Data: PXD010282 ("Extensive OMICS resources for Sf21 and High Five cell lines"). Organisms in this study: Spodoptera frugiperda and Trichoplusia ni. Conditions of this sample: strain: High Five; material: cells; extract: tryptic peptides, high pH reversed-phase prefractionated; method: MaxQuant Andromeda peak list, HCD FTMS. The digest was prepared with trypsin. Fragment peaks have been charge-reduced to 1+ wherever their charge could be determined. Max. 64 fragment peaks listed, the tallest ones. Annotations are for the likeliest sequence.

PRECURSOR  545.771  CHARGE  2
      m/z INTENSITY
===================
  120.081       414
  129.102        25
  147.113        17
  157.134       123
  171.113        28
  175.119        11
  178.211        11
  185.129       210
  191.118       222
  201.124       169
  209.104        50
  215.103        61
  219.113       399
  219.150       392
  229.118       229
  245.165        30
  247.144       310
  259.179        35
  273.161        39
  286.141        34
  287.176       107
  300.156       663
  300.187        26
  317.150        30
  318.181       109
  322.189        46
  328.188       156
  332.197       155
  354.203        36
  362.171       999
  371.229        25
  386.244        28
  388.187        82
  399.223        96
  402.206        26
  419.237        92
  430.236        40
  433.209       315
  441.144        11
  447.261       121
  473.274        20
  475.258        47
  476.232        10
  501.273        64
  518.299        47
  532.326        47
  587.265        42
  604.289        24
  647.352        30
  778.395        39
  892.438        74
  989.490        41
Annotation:
* 120.081 = immonium F
* 171.113 = a2
* 175.119 = y1
* 322.189 = y2
* 419.237 = y3
* 532.326 = y4
* 647.352 = y5
* 778.395 = y6
* 892.438 = y7
* 989.490 = y8
Top hit: TPNMDIPFR, 90%
Mods: none
Formula: C48H75N13O14S
Calculated mass: 1089.5277 Da
Share of listed intensity explained: 13%
Backbone bonds with an ion: 8 of 8
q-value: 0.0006
Neutral mass: 1089.527 Da
Order not fixed by the main ion series: none